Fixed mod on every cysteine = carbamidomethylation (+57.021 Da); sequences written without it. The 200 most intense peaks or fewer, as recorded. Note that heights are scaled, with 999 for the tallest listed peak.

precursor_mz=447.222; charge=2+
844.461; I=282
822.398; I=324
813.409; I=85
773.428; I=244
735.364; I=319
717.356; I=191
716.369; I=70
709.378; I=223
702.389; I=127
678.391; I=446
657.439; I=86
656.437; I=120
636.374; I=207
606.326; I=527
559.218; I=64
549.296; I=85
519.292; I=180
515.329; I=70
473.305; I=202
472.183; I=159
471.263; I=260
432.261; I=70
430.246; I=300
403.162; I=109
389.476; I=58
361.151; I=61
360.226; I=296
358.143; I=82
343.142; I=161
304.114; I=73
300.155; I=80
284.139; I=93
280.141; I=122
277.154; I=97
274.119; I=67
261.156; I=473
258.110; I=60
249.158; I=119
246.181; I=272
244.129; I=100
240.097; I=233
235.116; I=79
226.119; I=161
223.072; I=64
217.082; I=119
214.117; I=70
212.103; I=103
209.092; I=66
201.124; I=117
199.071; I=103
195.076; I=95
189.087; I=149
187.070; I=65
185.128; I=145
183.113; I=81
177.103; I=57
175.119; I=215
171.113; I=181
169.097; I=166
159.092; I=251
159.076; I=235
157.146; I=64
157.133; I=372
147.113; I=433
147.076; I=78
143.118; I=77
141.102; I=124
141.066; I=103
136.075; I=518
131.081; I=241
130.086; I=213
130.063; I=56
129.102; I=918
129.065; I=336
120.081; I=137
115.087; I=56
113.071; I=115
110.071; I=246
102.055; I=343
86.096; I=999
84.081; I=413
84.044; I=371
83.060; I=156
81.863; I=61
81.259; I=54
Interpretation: ASESSWVK
Certainty: 99%
PTMs: none
Monoisotopic mass: 892.4290 Da
Backbone bonds with an ion: 7 of 7
Neutral mass: 892.429 Da
Annotation:
m/z 129.102: y1-H2O
m/z 606.326: y5
m/z 147.113: y1
m/z 84.081: K-NH3 immonium
m/z 84.044: E-H2O immonium
m/z 102.055: E immonium
m/z 822.398: y7
m/z 735.364: y6
m/z 246.181: y2
m/z 159.092: W immonium
m/z 131.081: a2
m/z 159.076: b2
m/z 130.086: y1-NH3
m/z 717.356: y6-H2O
m/z 519.292: y4
m/z 343.142: internal-SSW-H2O
m/z 141.066: b2-H2O
m/z 304.114: internal-SES
m/z 432.261: y3
m/z 361.151: internal-SSW

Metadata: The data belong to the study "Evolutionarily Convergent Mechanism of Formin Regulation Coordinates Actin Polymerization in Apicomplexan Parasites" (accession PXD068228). Organism(s): Toxoplasma gondii ME49. The sample: strain: ME49; extract: in-gel tryptic digest. The proteins underwent trypsin digestion. For these measurements the instrument was Orbitrap Eclipse.